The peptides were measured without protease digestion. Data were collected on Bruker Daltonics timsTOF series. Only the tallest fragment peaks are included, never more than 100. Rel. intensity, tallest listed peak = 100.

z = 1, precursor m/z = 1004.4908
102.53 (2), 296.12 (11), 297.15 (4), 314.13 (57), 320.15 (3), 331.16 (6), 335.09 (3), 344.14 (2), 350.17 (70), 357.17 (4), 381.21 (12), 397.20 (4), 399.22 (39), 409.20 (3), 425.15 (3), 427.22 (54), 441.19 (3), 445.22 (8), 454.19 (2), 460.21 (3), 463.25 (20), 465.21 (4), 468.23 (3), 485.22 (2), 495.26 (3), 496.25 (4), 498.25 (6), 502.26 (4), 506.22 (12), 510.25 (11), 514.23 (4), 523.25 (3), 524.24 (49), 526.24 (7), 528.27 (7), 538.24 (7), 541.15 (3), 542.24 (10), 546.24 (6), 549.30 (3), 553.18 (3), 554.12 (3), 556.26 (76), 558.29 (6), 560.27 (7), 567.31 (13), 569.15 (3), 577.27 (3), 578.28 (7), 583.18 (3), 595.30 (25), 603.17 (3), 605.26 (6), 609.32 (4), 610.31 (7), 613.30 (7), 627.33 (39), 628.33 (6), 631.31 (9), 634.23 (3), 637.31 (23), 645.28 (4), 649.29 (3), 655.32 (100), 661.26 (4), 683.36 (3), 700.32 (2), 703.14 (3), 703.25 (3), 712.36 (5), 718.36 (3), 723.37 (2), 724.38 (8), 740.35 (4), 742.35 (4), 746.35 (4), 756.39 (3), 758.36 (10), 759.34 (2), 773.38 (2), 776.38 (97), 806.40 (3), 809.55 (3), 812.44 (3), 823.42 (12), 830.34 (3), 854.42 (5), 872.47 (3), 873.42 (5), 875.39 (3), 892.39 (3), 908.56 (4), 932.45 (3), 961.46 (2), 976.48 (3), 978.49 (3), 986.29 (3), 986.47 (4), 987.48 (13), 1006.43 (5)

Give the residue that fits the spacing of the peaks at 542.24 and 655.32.
Gap 113.08: leucine or isoleucine (L/I), residue mass 113.08.

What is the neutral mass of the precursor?
Using (m/z − 1.00728) × 1, the mass is 1003.484 Da.

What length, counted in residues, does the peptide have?
Length: 9 residues.

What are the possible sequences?
* EVPTDLPAY (confidence 99%)

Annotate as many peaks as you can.
655.32 [b6] | 776.38 [y7] | 350.17 [y3] | 314.13 [int. PTD] | 427.22 [b4] | 524.24 [b5-H2O] | 399.22 [a4] | 627.33 [a6] | 595.30 [int. PTDLPA] | 637.31 [b6-H2O] | 463.25 [y4] | 823.42 [b8] | 296.12 [int. PTD-H2O] | 758.36 [y7-H2O] | 542.24 [b5] | 578.28 [y5] | 560.27 [y5-H2O] | 628.33 [a6 isotope] | 986.47 [parent-H2O] | 409.20 [b4-H2O]

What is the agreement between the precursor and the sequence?
The m/z calculates to 1004.4935, so the error is -2.7 ppm.

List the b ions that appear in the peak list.
b4, b5, b6 and b8.

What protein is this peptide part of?
Trophoblast glycoprotein (TPBG, Q13641), residues 84 to 92.